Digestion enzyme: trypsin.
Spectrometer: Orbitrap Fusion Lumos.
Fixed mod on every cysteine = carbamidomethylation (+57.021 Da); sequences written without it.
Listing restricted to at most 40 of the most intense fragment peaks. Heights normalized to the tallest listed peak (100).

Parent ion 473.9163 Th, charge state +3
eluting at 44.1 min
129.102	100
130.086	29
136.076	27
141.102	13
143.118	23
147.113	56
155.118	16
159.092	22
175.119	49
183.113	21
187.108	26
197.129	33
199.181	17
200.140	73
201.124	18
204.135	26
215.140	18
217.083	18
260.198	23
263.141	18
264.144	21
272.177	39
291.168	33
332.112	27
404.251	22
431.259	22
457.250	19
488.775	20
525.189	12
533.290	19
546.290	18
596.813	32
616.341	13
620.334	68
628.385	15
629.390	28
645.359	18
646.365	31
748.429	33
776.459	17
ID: NLTDDLKSELSGK
ID confidence: 99%
Mods: none
Elemental formula: C59H102N16O24
Error: +1.3 ppm
Explained intensity: 63%
Bond coverage: 11 of 12
Order not fixed by the main ion series: N1-L2
Marked peaks:
* 129.102 = y1-H2O
* 130.086 = y1-NH3
* 147.113 = y1
* 183.113 = int LS-H2O
* 187.108 = y2-NH3
* 197.129 = int LT-H2O
* 200.140 = a2
* 201.124 = int LS
* 204.135 = y2
* 215.140 = int LT
* 217.083 = int TD
* 291.168 = y3
* 332.112 = int TDD
* 404.251 = y4
* 431.259 = y8²⁺
* 488.775 = y9²⁺
* 533.290 = y5
* 546.290 = y10²⁺
* 596.813 = y11²⁺
* 620.334 = y6
* 748.429 = y7